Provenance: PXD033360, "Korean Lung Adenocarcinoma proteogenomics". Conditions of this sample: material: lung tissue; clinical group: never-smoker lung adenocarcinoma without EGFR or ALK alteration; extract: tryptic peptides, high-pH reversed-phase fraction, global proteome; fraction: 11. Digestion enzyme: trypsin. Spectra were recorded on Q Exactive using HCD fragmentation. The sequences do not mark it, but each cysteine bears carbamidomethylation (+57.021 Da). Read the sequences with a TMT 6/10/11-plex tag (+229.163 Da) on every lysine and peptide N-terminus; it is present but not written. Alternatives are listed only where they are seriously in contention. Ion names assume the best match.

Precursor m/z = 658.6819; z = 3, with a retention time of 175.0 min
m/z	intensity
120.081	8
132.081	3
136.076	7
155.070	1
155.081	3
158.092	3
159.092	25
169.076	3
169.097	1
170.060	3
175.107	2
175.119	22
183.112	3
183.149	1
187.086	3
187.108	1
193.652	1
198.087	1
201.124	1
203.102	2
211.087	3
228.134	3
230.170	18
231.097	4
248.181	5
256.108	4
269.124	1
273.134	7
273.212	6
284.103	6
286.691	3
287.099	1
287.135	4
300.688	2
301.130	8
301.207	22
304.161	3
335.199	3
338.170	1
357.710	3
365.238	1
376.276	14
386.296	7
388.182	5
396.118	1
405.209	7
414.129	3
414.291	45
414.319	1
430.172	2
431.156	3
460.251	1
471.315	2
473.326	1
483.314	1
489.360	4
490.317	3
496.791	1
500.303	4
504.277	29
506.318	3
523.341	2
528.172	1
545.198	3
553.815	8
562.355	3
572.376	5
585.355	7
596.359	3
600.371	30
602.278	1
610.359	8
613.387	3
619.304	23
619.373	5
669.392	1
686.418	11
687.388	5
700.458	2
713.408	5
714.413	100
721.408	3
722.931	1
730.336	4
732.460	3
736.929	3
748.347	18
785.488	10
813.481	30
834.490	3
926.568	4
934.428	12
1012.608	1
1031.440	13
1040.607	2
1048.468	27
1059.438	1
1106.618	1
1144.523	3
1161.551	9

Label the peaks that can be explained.
y1 +R = 175.12 | y2 +E = 304.16 | y3 +T = 405.21 | y4 +V = 504.28 | y5 +N[Deamidated] = 619.30 | y6 +E = 748.35 | y7 +W = 934.43 | y8 +N = 1048.47 | y9 +I = 1161.55 | b1 +A = 301.21 | b2 +I = 414.29 | b3 +W = 600.37 | b4 +N = 714.41 | b5 +V = 813.48 | b6 +I = 926.57 | b7 +N = 1040.61 | y1-NH3 = 158.09 | y2-NH3 = 287.14 | y3-NH3 = 388.18 | y5-NH3 = 602.28 | y6-H2O = 730.34 | y8-NH3 = 1031.44 | y9-NH3 = 1144.52 | a1 = 273.21 | a2 = 386.30 | a3 = 572.38 | a4 = 686.42 | a5 = 785.49 | a7 = 1012.61 | int. VT-H2O = 183.11 | int. VT = 201.12 | int. TE-CO = 203.10 | int. IN = 228.13 | int. TE = 231.10 | int. WN-CO = 273.13 | int. WN = 301.13 | int. NWE = 430.17 | int. WEN[Deamidated] = 431.16 | int. NWEN[Deamidated] = 545.20 | imm W = 159.09 | whole tag = 230.17

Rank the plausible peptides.
AIWNVINWEN[Deamidated]VTER [near certain]